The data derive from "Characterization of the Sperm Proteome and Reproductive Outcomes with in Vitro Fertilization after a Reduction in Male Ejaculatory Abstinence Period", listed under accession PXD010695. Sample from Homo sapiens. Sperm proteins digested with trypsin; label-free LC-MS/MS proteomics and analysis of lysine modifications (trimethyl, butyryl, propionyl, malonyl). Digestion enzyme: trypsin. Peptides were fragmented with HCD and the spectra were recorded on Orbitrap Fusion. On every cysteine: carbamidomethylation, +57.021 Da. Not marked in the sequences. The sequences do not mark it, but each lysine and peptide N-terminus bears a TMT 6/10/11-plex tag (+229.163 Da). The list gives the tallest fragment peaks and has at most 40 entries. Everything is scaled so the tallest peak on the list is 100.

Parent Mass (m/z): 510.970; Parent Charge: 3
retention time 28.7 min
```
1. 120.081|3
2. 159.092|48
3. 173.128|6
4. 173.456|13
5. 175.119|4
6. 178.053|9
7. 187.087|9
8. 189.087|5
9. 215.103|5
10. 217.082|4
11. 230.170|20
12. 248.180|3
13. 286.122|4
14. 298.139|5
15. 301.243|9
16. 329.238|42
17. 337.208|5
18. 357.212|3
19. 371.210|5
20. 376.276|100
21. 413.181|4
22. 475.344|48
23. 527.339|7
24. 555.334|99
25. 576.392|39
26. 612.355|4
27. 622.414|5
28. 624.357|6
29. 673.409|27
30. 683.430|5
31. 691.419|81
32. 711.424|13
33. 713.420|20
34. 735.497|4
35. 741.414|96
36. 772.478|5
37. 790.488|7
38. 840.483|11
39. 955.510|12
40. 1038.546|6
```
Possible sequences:
* VPEWVDTVK - 0.99
PTMs: only the fixed ones
Chemical formula: C66[13C]8H117N13[15N]2O19
Calculated monoisotopic mass: 1529.8859 Da
Backbone bonds with an ion: 7 of 8
Organism: Homo sapiens
Measured neutral mass: 1529.888 Da
Stretches of unproven order: P2-E3
Fragment ions:
159.092 → immonium W
189.087 → int. DT-CO
215.103 → int. VD
217.082 → int. DT
230.170 → cleaved tag
301.243 → a1+
329.238 → b1+
337.208 → y4-H2O++
376.276 → y1+
413.181 → int. PEW
475.344 → y2+
527.339 → a3+
555.334 → b3+
576.392 → y3+
673.409 → y4-H2O+
691.419 → y4+
713.420 → a4+
741.414 → b4+
772.478 → y5-H2O+
790.488 → y5+
840.483 → b5+
955.510 → b6+
1038.546 → b7-H2O+